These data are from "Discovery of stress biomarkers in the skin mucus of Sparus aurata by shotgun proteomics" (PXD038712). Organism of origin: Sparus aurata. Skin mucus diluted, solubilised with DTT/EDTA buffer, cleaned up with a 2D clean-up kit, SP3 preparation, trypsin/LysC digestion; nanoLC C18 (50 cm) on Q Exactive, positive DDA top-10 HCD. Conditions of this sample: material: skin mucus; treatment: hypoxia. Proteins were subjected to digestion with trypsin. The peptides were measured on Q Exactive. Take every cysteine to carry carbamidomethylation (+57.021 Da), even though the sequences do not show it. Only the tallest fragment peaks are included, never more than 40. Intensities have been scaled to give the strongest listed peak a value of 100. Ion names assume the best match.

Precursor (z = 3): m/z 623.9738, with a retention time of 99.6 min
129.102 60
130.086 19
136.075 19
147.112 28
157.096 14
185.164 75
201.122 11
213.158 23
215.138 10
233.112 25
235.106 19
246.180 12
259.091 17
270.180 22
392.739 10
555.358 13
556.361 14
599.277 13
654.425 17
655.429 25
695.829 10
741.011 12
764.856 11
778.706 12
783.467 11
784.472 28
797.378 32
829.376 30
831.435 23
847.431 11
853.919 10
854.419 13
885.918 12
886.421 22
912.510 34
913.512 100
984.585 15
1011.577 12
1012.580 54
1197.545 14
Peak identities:
129.102: y(1)-H2O
130.086: y(1)-NH3
136.075: imm(Y)
147.112: y(1)
185.164: a(2)
213.158: b(2)
246.180: y(2)
764.856: y(12)++
797.378: y(13)-CH4SO++
829.376: y(13)++
853.919: y(14)-CH4SO++
854.419: y(14)-CH4SO++ isotope
885.918: y(14)++
886.421: y(14)++ isotope
Peptide: VLEEM[Oxidation]REQYEAVMVK
Chance of being right: 55%
Lower-ranked matches: VLEEMREQYEAVM[Oxidation]VK, 35%
Protein match: Keratin 99 (LOC115581206, A0A671TU92) | Position in protein: 335-349 | Species: Sparus aurata | Neutral mass: 1868.900 Da